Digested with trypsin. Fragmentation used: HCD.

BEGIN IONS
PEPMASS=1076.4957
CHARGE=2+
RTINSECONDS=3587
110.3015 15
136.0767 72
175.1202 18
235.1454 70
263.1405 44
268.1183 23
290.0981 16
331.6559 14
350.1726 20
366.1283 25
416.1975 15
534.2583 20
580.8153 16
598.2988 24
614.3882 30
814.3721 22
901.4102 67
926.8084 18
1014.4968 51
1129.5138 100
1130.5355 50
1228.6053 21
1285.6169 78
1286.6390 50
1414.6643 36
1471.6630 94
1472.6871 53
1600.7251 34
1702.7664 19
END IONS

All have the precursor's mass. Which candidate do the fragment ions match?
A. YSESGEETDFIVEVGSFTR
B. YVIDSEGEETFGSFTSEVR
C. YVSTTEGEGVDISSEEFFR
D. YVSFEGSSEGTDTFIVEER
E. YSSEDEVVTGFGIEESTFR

Choose C, YVSTTEGEGVDISSEEFFR.

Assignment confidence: 0.99
Matched peaks:
1129.5138  y9
1471.6630  y13
1285.6169  y11
136.0767  immonium Y
235.1454  a2
901.4102  y7
1014.4968  y8
263.1405  b2
1414.6643  y12
1600.7251  y14
598.2988  y4
814.3721  y6
1228.6053  y10
534.2583  b5-18
350.1726  b3
175.1202  y1